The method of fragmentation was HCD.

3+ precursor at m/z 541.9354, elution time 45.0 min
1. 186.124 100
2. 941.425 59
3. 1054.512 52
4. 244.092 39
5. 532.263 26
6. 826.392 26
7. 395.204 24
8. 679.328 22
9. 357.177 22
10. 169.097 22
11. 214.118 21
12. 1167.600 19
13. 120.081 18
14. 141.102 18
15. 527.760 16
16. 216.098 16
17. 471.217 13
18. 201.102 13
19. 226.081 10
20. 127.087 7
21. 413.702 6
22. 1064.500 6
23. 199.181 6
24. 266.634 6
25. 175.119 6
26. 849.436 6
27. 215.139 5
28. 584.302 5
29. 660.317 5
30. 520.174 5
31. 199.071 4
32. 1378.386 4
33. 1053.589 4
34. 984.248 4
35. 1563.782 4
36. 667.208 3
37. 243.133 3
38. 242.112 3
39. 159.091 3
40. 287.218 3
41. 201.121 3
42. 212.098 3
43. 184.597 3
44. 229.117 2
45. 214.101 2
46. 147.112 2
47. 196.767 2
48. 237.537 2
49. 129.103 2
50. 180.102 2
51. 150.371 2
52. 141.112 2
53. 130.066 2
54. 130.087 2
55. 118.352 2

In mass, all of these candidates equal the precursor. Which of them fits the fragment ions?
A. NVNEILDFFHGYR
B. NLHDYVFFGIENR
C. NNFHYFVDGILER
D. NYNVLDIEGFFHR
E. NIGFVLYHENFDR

A = NVNEILDFFHGYR.

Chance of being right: 99%
Peaks accounted for: 175.119 = y1; 395.204 = y3; 532.263 = y4; 266.634 = y4(2+); 679.328 = y5; 826.392 = y6; 413.702 = y6(2+); 941.425 = y7; 471.217 = y7(2+); 1054.512 = y8; 527.760 = y8(2+); 1167.600 = y9; 584.302 = y9(2+); 214.118 = b2; 186.124 = a2; 201.121 = internal-LD-28; 215.139 = internal-EI-28; 216.098 = internal-NE-28; 226.081 = internal-NE-18; 229.117 = internal-LD; 243.133 = internal-EI; 244.092 = internal-NE; 357.177 = internal-NEI; 120.081 = immonium F